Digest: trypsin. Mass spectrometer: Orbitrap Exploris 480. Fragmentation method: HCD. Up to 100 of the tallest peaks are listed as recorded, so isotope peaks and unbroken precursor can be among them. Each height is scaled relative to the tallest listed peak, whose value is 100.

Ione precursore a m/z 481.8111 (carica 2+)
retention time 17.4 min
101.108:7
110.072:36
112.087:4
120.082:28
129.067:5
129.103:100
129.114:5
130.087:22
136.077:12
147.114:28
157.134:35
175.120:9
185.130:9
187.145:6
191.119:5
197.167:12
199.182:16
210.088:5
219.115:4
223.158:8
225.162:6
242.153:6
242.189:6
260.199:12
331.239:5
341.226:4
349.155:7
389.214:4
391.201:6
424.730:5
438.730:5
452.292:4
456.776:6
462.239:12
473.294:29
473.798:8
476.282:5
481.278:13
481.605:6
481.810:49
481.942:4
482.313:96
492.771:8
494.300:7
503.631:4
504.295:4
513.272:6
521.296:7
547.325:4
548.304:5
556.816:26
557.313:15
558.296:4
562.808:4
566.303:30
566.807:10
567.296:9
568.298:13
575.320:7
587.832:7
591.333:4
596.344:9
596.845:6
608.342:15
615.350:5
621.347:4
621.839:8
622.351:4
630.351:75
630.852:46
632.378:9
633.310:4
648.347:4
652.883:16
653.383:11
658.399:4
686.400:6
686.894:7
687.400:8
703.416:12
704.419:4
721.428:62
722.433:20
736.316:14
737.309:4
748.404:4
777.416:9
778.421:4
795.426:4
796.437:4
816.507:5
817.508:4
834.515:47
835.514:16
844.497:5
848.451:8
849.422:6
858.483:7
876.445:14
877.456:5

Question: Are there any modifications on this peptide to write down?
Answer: None.

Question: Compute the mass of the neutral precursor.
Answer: A neutral mass of 961.608 Da follows from (m/z − 1.00728) × 2.

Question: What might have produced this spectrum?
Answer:
- KLLNYALK	99%

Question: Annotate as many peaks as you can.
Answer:
147.114 y1
260.199 y2
331.239 y3
494.300 y4
608.342 y5
721.428 y6
834.515 y7
242.189 b2
632.378 b5
703.416 b6
816.507 b7
129.103 y1-H2O
130.087 y1-NH3
225.162 b2-NH3
452.292 b4-NH3
615.350 b5-NH3
686.400 b6-NH3
101.108 a1
473.294 prec-NH3²⁺
481.810 prec²⁺
349.155 internal NYA
391.201 internal LNY
462.239 internal LNYA
136.077 immonium Y
473.798 prec-NH3²⁺+i
704.419 b6+i
722.433 y6+i
817.508 b7+i
835.514 y7+i